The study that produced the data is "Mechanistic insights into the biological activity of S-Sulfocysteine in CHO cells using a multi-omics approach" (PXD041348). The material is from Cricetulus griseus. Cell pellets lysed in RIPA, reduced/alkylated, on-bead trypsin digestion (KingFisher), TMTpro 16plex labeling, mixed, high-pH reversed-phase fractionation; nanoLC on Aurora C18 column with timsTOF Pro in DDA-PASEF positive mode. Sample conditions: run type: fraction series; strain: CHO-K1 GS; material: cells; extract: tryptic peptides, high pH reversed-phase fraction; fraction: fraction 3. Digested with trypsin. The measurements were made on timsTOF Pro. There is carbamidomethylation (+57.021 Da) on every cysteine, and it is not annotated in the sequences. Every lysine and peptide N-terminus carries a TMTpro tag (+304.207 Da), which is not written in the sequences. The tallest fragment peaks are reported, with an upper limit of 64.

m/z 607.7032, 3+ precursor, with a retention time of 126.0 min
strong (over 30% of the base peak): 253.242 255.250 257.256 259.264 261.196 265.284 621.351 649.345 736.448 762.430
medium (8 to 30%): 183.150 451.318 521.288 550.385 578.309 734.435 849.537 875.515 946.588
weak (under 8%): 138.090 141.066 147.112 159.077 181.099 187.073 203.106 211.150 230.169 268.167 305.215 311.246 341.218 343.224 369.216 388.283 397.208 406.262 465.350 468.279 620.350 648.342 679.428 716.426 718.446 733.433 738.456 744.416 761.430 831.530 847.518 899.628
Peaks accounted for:
268.167,internal PIG
305.215,whole tag
397.208,internal PIGE
406.262,b1
451.318,y1
521.288,b2
550.385,y2
578.309,b3
621.351,a4
649.345,b4
679.428,y3
718.446,y4-H2O
734.435,a5
736.448,y4
744.416,b5-H2O
762.430,b5
831.530,y5-H2O
847.518,a6
849.537,y5
875.515,b6
946.588,y6
Proposed sequence: TDGALLPIGEVK
Certainty: very high
Theoretical neutral mass: 1820.0904 Da; Precursor mass error: -1.5 ppm; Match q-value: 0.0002; Source protein: Intercellular adhesion molecule 1 (ICAM1, Q9ERF7); Position in protein: 431-442; Protein's organism: Cricetulus griseus; Observed mass: 1820.088 Da; Order not fixed by the main ion series: none